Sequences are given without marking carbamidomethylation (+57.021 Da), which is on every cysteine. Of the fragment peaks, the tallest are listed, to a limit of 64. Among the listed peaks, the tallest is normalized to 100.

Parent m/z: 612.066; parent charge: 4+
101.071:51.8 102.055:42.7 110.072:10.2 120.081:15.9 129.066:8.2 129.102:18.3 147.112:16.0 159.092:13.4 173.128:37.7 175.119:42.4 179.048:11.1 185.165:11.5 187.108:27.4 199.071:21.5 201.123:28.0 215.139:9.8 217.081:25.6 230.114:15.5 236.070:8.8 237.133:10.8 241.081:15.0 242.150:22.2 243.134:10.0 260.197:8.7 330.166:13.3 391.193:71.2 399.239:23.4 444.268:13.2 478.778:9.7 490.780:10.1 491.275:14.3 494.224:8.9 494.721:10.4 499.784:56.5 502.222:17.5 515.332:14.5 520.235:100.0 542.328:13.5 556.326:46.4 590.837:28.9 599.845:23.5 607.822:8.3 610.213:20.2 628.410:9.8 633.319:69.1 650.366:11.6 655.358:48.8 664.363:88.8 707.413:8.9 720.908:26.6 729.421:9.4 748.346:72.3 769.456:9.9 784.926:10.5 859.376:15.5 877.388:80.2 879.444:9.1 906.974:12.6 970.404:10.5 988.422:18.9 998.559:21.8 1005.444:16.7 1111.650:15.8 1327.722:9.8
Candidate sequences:
  KIRELETQISELQEDLESER: 99%
Share of listed intensity explained: 78%; Bonds covered: 12 of 19; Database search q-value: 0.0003; Protein: Myosin-9 (Myh9, Q8VDD5); Organism: Mus musculus; Observed mass: 2444.235 Da
Fragment assignments: 101.07 (Imm-Q) | 102.06 (Imm-E) | 173.13 (internal IS-28) | 175.12 (y(1)) | 199.07 (internal SE-18) | 201.12 (internal IS) | 215.14 (internal EL-28) | 217.08 (internal SE) | 230.11 (internal TQ) | 242.15 (internal QI) | 243.13 (internal EL) | 330.17 (internal ISE) | 391.19 (y(3)) | 490.78 (b(8)-18^2) | 491.28 (b(8)-17^2) | 494.22 (y(8)-18^2) | 494.72 (y(8)-18^2+i) | 499.78 (b(8)^2) | 502.22 (y(4)-18) | 520.24 (y(4)) | 556.33 (b(9)^2) | 590.84 (b(10)-18^2) | 599.85 (b(10)^2) | 633.32 (y(5)) | 655.36 (b(11)-18^2) | 664.36 (b(11)^2) | 720.91 (b(12)^2) | 748.35 (y(6)) | 769.46 (b(6)) | 784.93 (b(13)^2) | 859.38 (y(7)-18) | 877.39 (y(7)) | 906.97 (b(15)^2) | 988.42 (y(8)-17) | 998.56 (b(8)) | 1005.44 (y(8)) | 1111.65 (b(9)) | 1327.72 (b(11))

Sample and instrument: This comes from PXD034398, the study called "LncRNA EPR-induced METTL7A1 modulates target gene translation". Organism: Mus musculus. The study examines how the lncRNA EPR induces Mettl7a1 in mouse mammary gland cells and what METTL7A1 does in the cytoplasm. Mass spectrometry identified proteins co-purifying with FLAG-tagged METTL7A1 in NMuMG cells compared with mock cells, pointing to translation initiation factors and RNA-binding proteins. Proteolysis was carried out with trypsin. Mass spectrometer: Q Exactive.